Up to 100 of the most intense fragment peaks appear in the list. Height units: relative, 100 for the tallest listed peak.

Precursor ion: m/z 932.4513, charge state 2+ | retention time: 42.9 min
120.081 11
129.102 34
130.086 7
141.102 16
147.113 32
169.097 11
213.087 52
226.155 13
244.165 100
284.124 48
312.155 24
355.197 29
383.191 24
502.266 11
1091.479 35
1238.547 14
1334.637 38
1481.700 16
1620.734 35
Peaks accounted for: 147.113 (y1 +K) | 244.165 (y2 +P) | 1334.637 (y12) | 1481.700 (y13 +F) | 169.097 (b2 +AP) | 284.124 (b3 +D) | 383.191 (b4 +V) | 1620.734 (b15) | 129.102 (y1-H2O) | 130.086 (y1-NH3) | 226.155 (y2-H2O) | 141.102 (a2) | 355.197 (a4) | 213.087 (int PD) | 312.155 (int PDV) | 120.081 (Imm-F)
Call: APDVFPLTIC(cam)GNTPDPK with a sodium ion in place of a proton (+21.982 Da); the site is not settled, 0.40
Observed mass: 1862.888 Da

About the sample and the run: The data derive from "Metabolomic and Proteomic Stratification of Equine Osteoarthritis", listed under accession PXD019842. Sample organism: Equus caballus. Synovial fluid from horses with varying osteoarthritis severity was analysed by label-free proteomics, both native and after ProteoMiner depletion. The study aims to find protein markers that stratify osteoarthritis severity. Sample details: material: synovial fluid; extract: native (no depletion). The protein sample was treated with trypsin for digestion. Recorded on Q Exactive.